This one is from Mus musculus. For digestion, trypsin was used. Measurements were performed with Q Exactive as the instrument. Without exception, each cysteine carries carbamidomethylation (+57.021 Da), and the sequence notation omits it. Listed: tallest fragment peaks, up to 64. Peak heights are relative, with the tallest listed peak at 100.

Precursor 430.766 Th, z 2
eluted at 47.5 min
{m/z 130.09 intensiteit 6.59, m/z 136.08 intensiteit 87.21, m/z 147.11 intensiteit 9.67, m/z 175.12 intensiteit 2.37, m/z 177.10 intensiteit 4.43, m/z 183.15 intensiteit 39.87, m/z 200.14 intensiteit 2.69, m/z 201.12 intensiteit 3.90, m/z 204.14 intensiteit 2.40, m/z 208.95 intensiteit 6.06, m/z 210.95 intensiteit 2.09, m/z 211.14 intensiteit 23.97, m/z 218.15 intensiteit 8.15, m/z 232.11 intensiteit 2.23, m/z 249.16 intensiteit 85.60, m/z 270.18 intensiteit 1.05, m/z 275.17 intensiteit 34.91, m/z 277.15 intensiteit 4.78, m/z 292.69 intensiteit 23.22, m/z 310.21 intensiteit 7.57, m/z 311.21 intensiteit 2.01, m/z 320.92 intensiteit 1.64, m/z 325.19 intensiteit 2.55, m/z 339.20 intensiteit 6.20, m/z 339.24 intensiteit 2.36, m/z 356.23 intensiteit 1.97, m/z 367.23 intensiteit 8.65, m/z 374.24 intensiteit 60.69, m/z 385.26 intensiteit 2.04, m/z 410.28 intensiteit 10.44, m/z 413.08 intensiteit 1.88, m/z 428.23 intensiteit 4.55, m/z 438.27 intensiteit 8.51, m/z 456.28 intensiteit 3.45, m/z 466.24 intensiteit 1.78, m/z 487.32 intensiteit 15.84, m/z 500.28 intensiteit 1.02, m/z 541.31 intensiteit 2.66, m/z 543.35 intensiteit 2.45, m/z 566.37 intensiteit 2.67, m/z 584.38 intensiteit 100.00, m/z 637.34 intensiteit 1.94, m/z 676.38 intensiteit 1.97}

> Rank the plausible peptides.
YIPIVGAK
Confidence: secure
Close rivals: n/a

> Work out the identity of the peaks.
y(1)-NH3 = 130.09, imm. Y = 136.08, y(1) = 147.11, IP-CO internal = 183.15, y(2)-H2O = 200.14, y(2)-NH3 = 201.12, IP internal = 211.14, y(2) = 218.15, a(2) = 249.16, IVG internal = 270.18, y(3) = 275.17, b(2) = 277.15, y(6)^2+ = 292.69, PIV internal = 310.21, y(4)-H2O = 356.23, PIVG internal = 367.23, y(4) = 374.24, PIVGA internal = 438.27, y(5) = 487.32, y(6) = 584.38